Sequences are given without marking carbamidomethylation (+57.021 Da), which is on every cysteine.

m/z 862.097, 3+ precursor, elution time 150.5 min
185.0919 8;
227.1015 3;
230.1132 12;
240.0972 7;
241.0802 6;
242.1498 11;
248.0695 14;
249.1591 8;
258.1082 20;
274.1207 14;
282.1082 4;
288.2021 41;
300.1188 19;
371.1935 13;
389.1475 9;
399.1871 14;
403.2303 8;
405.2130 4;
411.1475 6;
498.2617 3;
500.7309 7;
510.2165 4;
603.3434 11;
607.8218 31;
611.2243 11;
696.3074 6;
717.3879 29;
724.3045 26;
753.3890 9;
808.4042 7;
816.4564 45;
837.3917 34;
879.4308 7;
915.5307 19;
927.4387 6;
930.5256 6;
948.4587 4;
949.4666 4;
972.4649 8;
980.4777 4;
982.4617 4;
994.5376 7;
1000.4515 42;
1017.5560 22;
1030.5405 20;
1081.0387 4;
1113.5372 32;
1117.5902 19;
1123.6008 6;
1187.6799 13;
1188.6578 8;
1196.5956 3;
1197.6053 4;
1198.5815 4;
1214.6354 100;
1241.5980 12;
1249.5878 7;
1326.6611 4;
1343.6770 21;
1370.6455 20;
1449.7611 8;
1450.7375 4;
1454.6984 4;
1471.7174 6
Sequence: SCPEHIIYIQEPSDVVNSLDLR
Confidence: near certain
Could also be: n/a
Modified residues: only the fixed ones
Monoisotopic mass: 2583.2639 Da
Explained intensity: 79%
Protein match: Integrin alpha-2 (ITGA2, P17301)
Residues: 736-757
Neutral mass: 2583.269 Da
Assignments:
185.0919 8 = PS internal;
227.1015 3 = PE internal;
230.1132 12 = QE-CO internal;
240.0972 7 = QE-H2O internal;
241.0802 6 = ?;
242.1498 11 = IQ internal;
248.0695 14 = b2;
249.1591 8 = ?;
258.1082 20 = QE internal;
274.1207 14 = ?;
282.1082 4 = PSD-H2O internal;
288.2021 41 = y2;
300.1188 19 = PSD internal;
371.1935 13 = IQE internal;
389.1475 9 = ?;
399.1871 14 = PSDV internal;
403.2303 8 = y3;
405.2130 4 = YIQ internal;
411.1475 6 = ?;
498.2617 3 = ?;
500.7309 7 = b8²⁺;
510.2165 4 = ?;
603.3434 11 = y5;
607.8218 31 = y11²⁺;
611.2243 11 = b5;
696.3074 6 = a6;
717.3879 29 = y6;
724.3045 26 = b6;
753.3890 9 = PEHIIY internal;
808.4042 7 = ?;
816.4564 45 = y7;
837.3917 34 = b7;
879.4308 7 = ?;
915.5307 19 = y8;
927.4387 6 = ?;
930.5256 6 = ?;
948.4587 4 = ?;
949.4666 4 = ?;
972.4649 8 = a8;
980.4777 4 = ?;
982.4617 4 = ?;
994.5376 7 = ?;
1000.4515 42 = b8;
1017.5560 22 = ?;
1030.5405 20 = y9;
1081.0387 4 = ?;
1113.5372 32 = b9;
1117.5902 19 = y10;
1123.6008 6 = ?;
1187.6799 13 = ?;
1188.6578 8 = ?;
1196.5956 3 = ?;
1197.6053 4 = y11-NH3;
1198.5815 4 = ?;
1214.6354 100 = y11;
1241.5980 12 = b10;
1249.5878 7 = ?;
1326.6611 4 = y12-NH3;
1343.6770 21 = y12;
1370.6455 20 = b11;
1449.7611 8 = ?;
1450.7375 4 = ?;
1454.6984 4 = y13-NH3;
1471.7174 6 = ?

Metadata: This sample is of Homo sapiens origin. Experimental condition: material: cultured cells; medium: RPMI 1640 with 10% fetal calf serum. The fragmentation method was HCD.